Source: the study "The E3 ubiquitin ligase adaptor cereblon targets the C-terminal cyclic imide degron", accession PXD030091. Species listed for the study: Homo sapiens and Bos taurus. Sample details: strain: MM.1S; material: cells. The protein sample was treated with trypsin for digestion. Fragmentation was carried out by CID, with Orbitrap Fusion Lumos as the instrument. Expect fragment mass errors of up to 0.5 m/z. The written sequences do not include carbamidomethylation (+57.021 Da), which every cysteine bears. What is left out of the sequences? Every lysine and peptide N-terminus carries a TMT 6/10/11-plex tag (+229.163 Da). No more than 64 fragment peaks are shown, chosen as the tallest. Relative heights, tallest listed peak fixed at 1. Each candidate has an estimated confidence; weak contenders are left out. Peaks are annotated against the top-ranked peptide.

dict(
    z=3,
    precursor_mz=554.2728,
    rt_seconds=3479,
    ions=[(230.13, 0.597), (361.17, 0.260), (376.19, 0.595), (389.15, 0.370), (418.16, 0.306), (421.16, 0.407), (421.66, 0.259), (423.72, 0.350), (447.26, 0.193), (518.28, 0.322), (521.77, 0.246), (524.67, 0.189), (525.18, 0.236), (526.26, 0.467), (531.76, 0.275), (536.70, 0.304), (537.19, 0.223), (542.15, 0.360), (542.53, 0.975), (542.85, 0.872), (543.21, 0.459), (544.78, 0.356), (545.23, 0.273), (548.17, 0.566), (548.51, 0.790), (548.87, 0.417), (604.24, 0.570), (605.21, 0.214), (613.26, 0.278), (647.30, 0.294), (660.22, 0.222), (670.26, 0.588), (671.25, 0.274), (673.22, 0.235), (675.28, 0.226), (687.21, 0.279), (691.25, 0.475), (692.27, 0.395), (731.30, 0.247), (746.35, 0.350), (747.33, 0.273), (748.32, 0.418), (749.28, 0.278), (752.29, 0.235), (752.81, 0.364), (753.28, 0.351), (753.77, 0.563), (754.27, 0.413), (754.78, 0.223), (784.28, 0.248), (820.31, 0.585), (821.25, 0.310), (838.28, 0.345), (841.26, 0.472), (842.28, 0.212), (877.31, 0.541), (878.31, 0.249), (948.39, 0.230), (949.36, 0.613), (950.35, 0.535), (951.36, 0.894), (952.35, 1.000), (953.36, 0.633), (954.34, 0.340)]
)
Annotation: 389.15 (y3), 418.16 (b2), 421.16 (y8^2), 525.18 (b8^2), 526.26 (y4), 548.51 (p-18^3), 604.24 (b3), 605.21 (b3 iso1), 613.26 (y5), 670.26 (y6), 671.25 (y6 iso1), 673.22 (b4-18), 687.21 (b11^2), 691.25 (b4), 784.28 (y7), 820.31 (b5), 821.25 (b5 iso1), 841.26 (y8), 842.28 (y8 iso1), 877.31 (b6), 878.31 (b6 iso1)
Candidate: GMWSEGNGSHTIR
Posterior probability: 99%
Next best: none
Elemental formula: C67[13C]4H110N21[15N]O22S
Calculated mass: 1659.7990 Da
Precursor error: -1.5 ppm
Bond coverage: 10 of 12
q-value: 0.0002